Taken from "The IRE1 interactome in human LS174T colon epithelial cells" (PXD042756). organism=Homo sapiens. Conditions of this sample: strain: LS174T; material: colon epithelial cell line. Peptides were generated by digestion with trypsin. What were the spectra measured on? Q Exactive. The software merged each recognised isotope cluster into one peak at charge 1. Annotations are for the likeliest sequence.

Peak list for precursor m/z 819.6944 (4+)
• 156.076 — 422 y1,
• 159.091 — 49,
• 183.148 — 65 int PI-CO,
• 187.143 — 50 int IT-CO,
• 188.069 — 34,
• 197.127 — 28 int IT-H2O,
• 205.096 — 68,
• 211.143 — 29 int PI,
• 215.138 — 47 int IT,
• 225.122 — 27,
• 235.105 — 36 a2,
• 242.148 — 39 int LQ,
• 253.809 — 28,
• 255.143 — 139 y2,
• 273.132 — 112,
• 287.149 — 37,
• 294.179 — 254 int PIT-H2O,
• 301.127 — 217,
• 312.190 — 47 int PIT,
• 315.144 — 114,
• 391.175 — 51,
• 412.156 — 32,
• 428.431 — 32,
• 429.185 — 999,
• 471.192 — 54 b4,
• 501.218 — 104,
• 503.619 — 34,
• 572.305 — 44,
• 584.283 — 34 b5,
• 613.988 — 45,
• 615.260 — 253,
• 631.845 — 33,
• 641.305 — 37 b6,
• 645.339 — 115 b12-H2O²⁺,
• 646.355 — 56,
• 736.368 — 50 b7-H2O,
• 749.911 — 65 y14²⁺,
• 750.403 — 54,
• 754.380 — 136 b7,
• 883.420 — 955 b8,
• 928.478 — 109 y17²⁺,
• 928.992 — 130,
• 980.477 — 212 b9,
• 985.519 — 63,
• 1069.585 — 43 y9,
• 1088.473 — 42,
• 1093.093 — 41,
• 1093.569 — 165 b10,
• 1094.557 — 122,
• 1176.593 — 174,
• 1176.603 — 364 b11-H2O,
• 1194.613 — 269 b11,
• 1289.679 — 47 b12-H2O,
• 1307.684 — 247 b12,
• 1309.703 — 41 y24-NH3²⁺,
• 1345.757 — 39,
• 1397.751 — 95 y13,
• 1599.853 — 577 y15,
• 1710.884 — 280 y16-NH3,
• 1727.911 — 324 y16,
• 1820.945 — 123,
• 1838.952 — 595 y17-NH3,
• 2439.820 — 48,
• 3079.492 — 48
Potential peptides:
1) DFAHLGLEPITLLQQTTSGLAHLHSLNIVH 0.99
Mods: none
Elemental formula: C148H235N41O43
Explained intensity: 65%
Bonds covered: 17 of 29
From protein: Serine/threonine-protein kinase/endoribonuclease IRE1 (ERN1, O75460)
Protein's organism: Homo sapiens
Observed mass: 3274.748 Da
Peptide ends: one end was not made by the enzyme
Residues the ladder does not order: D1-H4, S18-A21, H22-I28